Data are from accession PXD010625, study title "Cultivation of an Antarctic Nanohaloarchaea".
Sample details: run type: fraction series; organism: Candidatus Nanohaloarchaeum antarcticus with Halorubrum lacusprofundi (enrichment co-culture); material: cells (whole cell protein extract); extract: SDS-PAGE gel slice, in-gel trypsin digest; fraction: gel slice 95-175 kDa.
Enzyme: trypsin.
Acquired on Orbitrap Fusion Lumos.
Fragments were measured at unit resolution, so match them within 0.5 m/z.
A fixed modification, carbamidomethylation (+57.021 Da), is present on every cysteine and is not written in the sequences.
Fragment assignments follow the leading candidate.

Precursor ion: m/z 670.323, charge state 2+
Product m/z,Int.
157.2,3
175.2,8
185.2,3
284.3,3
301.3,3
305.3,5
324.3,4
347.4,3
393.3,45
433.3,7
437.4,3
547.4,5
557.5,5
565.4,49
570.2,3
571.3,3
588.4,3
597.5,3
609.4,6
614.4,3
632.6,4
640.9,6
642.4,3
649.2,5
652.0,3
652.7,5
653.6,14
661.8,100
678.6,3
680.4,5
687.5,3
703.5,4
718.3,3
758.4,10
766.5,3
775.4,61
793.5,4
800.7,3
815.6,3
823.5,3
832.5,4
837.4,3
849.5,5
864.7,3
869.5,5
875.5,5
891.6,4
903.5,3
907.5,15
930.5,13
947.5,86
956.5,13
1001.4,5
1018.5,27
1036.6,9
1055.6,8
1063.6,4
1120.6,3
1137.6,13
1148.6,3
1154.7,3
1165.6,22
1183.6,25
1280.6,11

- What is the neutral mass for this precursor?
  1338.631 Da [(m/z − 1.00728) × 2].

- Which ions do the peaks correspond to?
  y(1) +R 175.2, y(3) +AF 393.3, y(5) +GD 565.4, y(6) +D 680.4, y(7) +L 793.5, y(8) +N 907.5, y(9) +E 1036.6, y(10) +F 1183.6, b(3) +RFE 433.3, b(6) +NLD 775.4, b(7) +G 832.5, b(8) +D 947.5, b(9) +A 1018.5, b(10) +F 1165.6, y(1)-H2O 157.2, y(2)-NH3 305.3, b(5)-H2O 642.4, b(6)-NH3 758.4, b(8)-NH3 930.5, b(9)-NH3 1001.4, b(10)-NH3 1148.6, a(10) 1137.6

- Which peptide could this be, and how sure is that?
  RFENLDGDAFR, 0.99

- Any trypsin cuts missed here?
  Missed after R1; count 1.

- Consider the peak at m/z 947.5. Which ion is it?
  m/z 947.5 is labelled b(8), which refers to the first 8 residues (RFENLDGD), charge 1+.

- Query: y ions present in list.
  y1, y3, y5, y6, y7, y8, y9 and y10.